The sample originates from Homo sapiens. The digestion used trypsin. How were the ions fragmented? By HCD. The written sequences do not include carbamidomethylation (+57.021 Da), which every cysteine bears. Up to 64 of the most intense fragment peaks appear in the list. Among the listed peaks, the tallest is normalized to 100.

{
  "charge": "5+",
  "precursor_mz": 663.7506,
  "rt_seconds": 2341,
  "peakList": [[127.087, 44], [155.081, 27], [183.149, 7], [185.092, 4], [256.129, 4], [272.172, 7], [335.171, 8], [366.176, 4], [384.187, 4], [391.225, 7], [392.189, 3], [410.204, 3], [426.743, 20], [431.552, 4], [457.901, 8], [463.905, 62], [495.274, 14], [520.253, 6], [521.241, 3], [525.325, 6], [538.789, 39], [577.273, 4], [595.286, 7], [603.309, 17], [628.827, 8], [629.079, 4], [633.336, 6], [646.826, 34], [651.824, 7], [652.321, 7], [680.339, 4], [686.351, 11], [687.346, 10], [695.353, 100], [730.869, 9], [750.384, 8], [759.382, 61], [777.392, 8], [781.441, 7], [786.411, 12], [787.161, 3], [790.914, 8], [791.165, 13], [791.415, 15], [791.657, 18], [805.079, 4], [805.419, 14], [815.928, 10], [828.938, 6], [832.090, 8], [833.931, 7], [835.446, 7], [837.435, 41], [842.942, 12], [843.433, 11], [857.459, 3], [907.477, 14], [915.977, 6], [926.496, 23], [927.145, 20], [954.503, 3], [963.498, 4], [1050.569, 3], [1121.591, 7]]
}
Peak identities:
mz,ion
272.172,y2 +PR
525.325,y4 +PR
781.441,y7 +GAQ
391.225,y7++
426.743,y8++ +A
495.274,y9++ +H
538.789,y10++ +S
603.309,y11++ +E
646.826,y12++ +S
431.552,y12+++
695.353,y13++ +P
463.905,y13+++
730.869,y14++ +A
759.382,y15++ +G
815.928,y16++ +L
915.977,y18++ +SL
805.079,y23+++
837.435,y24+++ +P
907.477,y26+++ +PL
926.496,y27+++ +G
155.081,b2 +GP
410.204,b5 +PGT
595.286,b7 +QG
805.419,b9 +PL
842.942,b17++
963.498,b20++ +LGA
835.446,y8-NH3
686.351,y13-H2O++
750.384,y15-H2O++
392.189,b5-H2O
520.253,b6-H2O
521.241,b6-NH3
577.273,b7-H2O
777.392,b16-H2O++
833.931,b17-H2O++
954.503,b20-H2O++
127.087,a2
185.092,int PS
256.129,int PGT
384.187,int PGTQ
680.339,int PPAREE
Proposed peptides:
* GPPGTQGPLPPAREESLLGAPSESHAGAQPRPR | 90%
Mods: none; Calculated monoisotopic mass: 3313.6916 Da; Matched intensity: 78%; Source protein: Ras association domain-containing protein 7 (RASSF7, Q02833); Protein positions: 312-344